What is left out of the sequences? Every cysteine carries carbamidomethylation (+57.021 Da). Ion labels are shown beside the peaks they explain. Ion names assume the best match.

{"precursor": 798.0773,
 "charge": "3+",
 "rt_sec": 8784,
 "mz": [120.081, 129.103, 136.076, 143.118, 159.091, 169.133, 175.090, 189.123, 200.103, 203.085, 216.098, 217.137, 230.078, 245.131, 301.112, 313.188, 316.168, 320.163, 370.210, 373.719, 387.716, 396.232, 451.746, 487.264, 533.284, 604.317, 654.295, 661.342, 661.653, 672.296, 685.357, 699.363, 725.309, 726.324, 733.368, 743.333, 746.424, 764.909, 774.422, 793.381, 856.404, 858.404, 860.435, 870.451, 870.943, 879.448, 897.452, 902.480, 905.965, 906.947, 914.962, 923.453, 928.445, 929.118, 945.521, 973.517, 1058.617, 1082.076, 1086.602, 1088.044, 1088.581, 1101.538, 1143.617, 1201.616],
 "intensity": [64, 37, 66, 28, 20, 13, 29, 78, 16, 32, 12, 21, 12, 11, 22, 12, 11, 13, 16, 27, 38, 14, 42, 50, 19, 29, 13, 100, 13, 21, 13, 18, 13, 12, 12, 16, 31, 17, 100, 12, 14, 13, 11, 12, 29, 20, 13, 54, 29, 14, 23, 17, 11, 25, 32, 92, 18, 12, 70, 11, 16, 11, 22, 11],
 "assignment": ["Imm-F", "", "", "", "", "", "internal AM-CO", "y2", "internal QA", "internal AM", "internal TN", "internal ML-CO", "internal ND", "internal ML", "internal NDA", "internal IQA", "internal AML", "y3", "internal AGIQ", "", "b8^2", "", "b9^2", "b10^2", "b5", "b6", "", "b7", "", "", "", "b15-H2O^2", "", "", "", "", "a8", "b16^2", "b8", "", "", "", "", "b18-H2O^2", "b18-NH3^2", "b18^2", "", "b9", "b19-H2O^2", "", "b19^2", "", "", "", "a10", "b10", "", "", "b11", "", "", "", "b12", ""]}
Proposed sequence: ARSFAAGIQALGGTNINDAMLMAV
Conf.: 99%
Formula: C102H170N30O32S2 | Calculated monoisotopic mass: 2391.2039 Da | Precursor error: +2.6 ppm | Matched intensity: 69% | Bonds covered: 13 of 23 | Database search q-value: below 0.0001 | From protein: Inter-alpha-trypsin inhibitor heavy chain H4 (ITIH4, Q14624) | Position in protein: 337-360 | Organism: Homo sapiens | Measured neutral mass: 2391.210 Da | Order taken from the database: A1-A5, G13-I16, N17-D18, M20-L21, A23-V24

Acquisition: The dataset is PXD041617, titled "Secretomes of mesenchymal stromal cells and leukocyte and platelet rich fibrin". Sample species: Homo sapiens. Sample details: material: L-PRF conditioned medium; extract: conditioned medium, 3 kDa ultrafiltration. Peptides were generated by digestion with trypsin. Spectra from LTQ Orbitrap Elite, fragmentation method HCD.